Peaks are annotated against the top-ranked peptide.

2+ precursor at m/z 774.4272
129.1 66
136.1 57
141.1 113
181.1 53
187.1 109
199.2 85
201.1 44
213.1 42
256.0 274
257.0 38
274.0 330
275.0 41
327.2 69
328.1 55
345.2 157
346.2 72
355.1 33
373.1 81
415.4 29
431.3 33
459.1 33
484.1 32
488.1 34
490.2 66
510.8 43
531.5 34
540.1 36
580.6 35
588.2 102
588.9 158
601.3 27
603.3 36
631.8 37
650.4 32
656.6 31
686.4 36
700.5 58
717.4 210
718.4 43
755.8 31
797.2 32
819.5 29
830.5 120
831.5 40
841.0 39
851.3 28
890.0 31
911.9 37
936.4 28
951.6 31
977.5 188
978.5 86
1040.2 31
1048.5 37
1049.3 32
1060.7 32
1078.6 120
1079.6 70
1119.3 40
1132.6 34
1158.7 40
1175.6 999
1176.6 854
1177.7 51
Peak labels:
  490.2 y4
  603.3 y5
  717.4 y6
  830.5 y7
  977.5 y8
  1078.6 y9
  1175.6 y10
  588.2 y10++
  274.0 b3
  373.1 b4
  141.1 b2-H2O
  256.0 b3-H2O
  355.1 b4-H2O
  345.2 a4
  978.5 y8 13C
  1079.6 y9 13C
  1176.6 y10 13C
Sequences that fit: {"GTDVPTFINILTTR": 0.99}
PTMs: none
Elemental formula: C69H114N18O22
Monoisotopic mass: 1546.8355 Da
Precursor error: +2.8 ppm
Explained intensity: 65%

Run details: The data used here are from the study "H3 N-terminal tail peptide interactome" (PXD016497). Sample: Xenopus laevis. Sample conditions: material: egg extract; extract: biotinylated H3.3 N-terminal tail peptide pull-down, streptavidin beads. Protease: trypsin. Instrument: Orbitrap Fusion, HCD. MS2 resolution: low (0.5 m/z tolerance).